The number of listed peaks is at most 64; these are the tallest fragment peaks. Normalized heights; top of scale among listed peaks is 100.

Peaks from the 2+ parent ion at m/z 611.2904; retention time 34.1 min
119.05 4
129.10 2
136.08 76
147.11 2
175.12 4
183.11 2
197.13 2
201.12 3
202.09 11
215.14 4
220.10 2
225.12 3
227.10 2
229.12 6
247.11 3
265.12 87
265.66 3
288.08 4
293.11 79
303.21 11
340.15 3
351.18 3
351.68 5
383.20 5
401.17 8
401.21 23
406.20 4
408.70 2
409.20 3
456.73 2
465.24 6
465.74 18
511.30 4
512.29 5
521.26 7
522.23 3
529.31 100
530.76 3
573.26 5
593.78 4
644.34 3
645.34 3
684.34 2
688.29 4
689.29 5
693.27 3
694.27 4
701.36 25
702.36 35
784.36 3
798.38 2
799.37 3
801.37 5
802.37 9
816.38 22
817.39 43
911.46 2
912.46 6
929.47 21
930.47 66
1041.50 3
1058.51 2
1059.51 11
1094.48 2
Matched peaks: y1 +K (147.11); y2 +R (303.21); y4 +PE (529.31); y5 +D (644.34); y6 +G (701.36); y6 2+ (351.18); y7 +D (816.38); y7 2+ (408.70); y8 +L (929.47); y8 2+ (465.24); y9 +E (1058.51); b2 +YE (293.11); b3 +L (406.20); b6 +DGD (693.27); y1-H2O (129.10); y4-H2O (511.30); y7-H2O (798.38); y8-H2O (911.46); a2 (265.12); internal-LD-CO (201.12); internal-PE (227.10); internal-LD (229.12); internal-DGD (288.08); internal-PER (383.20); internal-LDGD (401.17); Y immonium (136.08)
ID: YELDGDPERK
Confidence in the match: 0.99
Other possibilities: none in contention
Mass error: -0.9 ppm
Share of listed intensity explained: 60%
Backbone bonds with an ion: 8 of 9
Neutral mass: 1220.566 Da
Order not fixed by the main ion series: P7-E8

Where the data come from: Biological source: Homo sapiens. The data were collected using HCD fragmentation.